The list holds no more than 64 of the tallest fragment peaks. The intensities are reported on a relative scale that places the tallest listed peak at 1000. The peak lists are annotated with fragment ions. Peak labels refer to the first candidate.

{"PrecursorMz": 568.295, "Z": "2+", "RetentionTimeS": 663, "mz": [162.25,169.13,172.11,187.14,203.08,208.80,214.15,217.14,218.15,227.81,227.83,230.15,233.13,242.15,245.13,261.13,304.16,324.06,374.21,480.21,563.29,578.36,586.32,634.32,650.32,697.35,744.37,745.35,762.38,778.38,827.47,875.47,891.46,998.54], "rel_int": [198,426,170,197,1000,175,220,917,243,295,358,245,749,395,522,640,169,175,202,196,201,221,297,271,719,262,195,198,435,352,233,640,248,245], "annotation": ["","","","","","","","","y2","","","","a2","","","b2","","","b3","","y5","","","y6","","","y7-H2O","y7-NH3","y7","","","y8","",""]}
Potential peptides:
* M(ox)LLQAVDMAK	very high
Modified residues: oxidation on M1; Elemental formula: C48H86N12O15S2; Theoretical neutral mass: 1134.5777 Da; Bonds covered: 5 of 9; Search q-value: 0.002; Precursor neutral mass: 1134.575 Da; Order not fixed by the main ion series: M1-L2, V6-M8, A9-K10

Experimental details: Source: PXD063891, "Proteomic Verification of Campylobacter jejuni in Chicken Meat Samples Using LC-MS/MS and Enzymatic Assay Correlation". Organism(s): Campylobacter jejuni. Experimental condition: material: bacterial colonies isolated from retail chicken meat; medium: selective agar, microaerobic, 37 °C; extract: whole-cell lysate, in-gel trypsin digest. The digest was prepared with trypsin. Recorded on Orbitrap Exploris 240.